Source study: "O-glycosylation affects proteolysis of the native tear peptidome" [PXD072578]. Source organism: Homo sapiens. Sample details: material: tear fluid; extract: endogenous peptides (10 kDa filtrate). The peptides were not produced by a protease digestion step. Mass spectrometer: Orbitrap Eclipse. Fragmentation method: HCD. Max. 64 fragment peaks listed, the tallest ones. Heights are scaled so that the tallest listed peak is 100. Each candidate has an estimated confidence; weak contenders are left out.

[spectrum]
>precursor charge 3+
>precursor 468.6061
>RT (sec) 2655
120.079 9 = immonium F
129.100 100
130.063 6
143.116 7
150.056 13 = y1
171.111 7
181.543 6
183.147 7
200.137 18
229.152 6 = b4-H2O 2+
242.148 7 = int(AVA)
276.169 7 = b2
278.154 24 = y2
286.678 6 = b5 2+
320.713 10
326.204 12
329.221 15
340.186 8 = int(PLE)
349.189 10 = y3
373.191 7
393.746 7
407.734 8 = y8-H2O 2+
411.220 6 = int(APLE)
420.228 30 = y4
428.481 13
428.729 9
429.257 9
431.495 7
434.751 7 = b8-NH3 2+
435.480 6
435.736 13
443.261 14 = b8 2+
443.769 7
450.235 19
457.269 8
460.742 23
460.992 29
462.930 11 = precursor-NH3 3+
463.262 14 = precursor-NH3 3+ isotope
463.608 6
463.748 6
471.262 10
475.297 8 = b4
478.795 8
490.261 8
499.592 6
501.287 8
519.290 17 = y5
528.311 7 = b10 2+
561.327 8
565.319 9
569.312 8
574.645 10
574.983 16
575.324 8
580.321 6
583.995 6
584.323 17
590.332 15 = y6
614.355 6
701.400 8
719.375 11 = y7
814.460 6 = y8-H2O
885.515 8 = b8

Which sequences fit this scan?
KFKAPLEAVAAKM [0.99]

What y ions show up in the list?
y1, y2, y3, y4, y5, y6 and y7.